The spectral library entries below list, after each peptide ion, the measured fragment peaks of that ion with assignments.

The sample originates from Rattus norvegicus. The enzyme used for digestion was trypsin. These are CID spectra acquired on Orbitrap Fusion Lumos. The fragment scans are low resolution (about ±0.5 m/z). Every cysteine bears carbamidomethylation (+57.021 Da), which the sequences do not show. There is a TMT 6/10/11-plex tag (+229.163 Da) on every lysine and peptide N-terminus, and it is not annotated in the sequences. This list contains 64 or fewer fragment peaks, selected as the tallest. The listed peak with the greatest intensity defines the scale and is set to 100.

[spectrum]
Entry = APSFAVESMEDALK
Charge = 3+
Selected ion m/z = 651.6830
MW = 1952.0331
m/z;Relative;Ion
789.5;100;b13++
733.0;85;b12++
376.3;61;y1
642.6;29;
489.3;24;y2
568.9;21;
639.9;14;b10++
566.4;13;b9-H2O++
560.5;13;y3
697.5;11;b11++
575.3;8;b9++
633.5;6;
931.6;6;b7
802.5;6;b6
509.8;6;b8++
1035.4;5;
675.4;5;y4
804.4;5;y5
500.8;4;b8-H2O++
518.2;4;
788.7;3;
1036.5;3;
377.2;3;y1 13C
375.3;3;
723.8;3;b12-H2O++
732.2;3;
301.2;3;b1
490.2;3;y2 13C
595.3;2;
230.3;2;
703.3;2;b5
602.0;2;
1093.5;2;
631.0;2;b10-H2O++
559.5;2;
636.4;2;
635.5;2;
466.2;2;b7++
616.0;2;
634.3;2;
780.5;2;
267.1;2;
776.3;2;
786.5;2;
592.2;2;
562.3;2;
558.3;2;
464.3;2;
629.0;2;
313.3;2;
549.8;2;
1018.5;2;
471.3;2;
707.4;2;
663.2;2;
790.7;2;
808.5;2;
534.2;2;
561.4;2;y3 13C
922.4;2;
688.3;2;
632.2;2;
594.3;2;
645.5;2;
Confidence in the match: 0.99

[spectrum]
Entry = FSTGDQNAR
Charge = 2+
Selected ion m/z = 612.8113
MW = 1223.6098
m/z;Relative;Ion
580.9;100;
737.3;100;b5
488.3;79;y4
1066.5;50;
603.7;45;p-H2O++
591.1;33;
604.3;24;
594.9;23;
606.7;18;
580.1;18;
377.2;17;b1
848.3;16;y8
519.1;16;
840.0;16;
591.8;15;
559.3;13;
995.5;12;
1067.5;11;
706.4;11;
581.9;10;
1050.5;9;b8
1068.5;9;
516.6;9;
230.2;8;
979.4;8;b7
804.3;7;
660.2;7;y6
470.1;7;
577.0;7;
464.4;7;b2
376.2;7;
471.2;7;
666.9;7;
565.4;6;b3
761.3;6;y7
865.4;6;b6
571.5;6;
600.7;6;
1070.5;6;
489.4;6;y4 13C
831.5;6;
535.3;5;
588.4;5;
579.1;5;
908.4;5;
849.5;5;y8 13C
589.6;5;
586.1;5;
567.9;4;
521.4;4;
830.5;4;y8-H2O
538.4;4;
778.5;4;
522.3;4;
730.4;4;
585.2;4;y5-H2O
572.8;4;
532.9;4;
477.4;4;
505.2;4;
560.3;4;
596.0;4;
349.1;4;a1
597.9;4;
Confidence in the match: 0.99